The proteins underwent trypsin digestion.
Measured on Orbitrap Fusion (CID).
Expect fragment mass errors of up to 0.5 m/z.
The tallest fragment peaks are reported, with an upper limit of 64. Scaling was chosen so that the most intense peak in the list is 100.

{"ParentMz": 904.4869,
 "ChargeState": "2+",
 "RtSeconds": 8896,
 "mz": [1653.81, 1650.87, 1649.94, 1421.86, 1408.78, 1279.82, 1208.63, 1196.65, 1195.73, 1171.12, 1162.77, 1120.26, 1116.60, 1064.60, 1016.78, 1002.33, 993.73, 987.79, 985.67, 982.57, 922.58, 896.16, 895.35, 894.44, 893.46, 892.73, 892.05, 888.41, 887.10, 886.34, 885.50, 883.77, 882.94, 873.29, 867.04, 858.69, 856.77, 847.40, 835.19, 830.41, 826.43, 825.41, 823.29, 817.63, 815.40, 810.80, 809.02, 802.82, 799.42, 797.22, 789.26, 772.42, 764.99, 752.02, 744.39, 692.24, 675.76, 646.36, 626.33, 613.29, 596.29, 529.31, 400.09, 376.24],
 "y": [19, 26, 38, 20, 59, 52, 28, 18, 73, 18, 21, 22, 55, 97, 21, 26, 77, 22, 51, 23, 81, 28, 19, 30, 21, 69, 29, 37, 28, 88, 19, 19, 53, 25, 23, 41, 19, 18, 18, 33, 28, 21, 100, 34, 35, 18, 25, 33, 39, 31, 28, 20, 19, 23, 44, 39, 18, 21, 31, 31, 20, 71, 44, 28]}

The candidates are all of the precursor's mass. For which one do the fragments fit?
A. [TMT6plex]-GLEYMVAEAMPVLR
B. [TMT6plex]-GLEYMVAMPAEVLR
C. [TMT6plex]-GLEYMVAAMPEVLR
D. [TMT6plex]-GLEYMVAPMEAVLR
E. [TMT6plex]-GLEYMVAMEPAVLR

C = [TMT6plex]-GLEYMVAAMPEVLR. Matching the b and y ions to the spectrum gives 13 for A, 13 for B, 17 for C, 13 for D and 13 for E.

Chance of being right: 0.99
Assignments:
- 613.29: y5
- 744.39: y6
- 815.40: y7
- 886.34: y8
- 985.67: y9
- 1116.60: y10
- 1279.82: y11
- 1408.78: y12
- 400.09: b2
- 529.31: b3
- 692.24: b4
- 823.29: b5
- 922.58: b6
- 993.73: b7
- 1064.60: b8
- 1195.73: b9
- 1421.86: b11
- 596.29: y5-NH3
- 894.44: a6
- 1196.65: b9+i